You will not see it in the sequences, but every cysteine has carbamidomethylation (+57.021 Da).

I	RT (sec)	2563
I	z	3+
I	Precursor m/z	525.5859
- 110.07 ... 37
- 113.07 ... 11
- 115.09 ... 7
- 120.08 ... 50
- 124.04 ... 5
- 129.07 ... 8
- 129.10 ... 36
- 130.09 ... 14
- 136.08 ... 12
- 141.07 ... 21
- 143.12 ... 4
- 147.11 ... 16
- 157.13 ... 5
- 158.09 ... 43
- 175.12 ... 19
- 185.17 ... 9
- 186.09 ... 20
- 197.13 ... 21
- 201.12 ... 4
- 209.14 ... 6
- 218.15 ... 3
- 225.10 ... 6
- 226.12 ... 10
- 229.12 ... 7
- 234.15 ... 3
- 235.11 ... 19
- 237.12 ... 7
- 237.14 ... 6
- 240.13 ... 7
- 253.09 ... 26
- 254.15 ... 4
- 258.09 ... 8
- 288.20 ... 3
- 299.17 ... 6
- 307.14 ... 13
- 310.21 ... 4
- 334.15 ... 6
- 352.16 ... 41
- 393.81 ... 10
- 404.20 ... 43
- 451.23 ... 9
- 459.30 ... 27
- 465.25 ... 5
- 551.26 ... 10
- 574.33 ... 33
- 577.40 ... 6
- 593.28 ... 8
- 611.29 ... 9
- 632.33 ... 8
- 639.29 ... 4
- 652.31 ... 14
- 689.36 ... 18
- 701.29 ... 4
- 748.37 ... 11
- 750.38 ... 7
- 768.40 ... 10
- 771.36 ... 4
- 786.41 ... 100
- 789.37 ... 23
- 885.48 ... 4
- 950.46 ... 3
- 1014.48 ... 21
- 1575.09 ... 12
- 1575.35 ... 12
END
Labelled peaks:
ion	m/z
y1+	147.11
y2+	307.14
y3+	404.20
y4+	551.26
y5+	652.31
y6+	789.37
y8+	1014.48
b2+	186.09
b3+	299.17
y1-H2O+	129.10
y1-NH3+	130.09
y6-H2O+	771.36
a2+	158.09
int. PQHTF	611.29
immonium H	110.07
immonium F	120.08
Peptide matches:
* NAIDFPQHTFPCK - 99%
Modifications: only the fixed ones
Molecular formula: C71H103N19O20S
Calculated monoisotopic mass: 1573.7347 Da
Precursor error: +0.7 ppm
Matched intensity: 38%
Cleavages seen: 9 of 12
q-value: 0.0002
Source protein: Thimet oligopeptidase (M03 family) (G4LW91)
Observed mass: 1573.736 Da
Order not shown by the fragments: N1-A2, D4-F5, P6-Q7

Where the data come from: Species: Schistosoma mansoni. Conditions of this sample: material: esophageal fragment; time: adult, 45 days after mouse infection. The protease here was trypsin.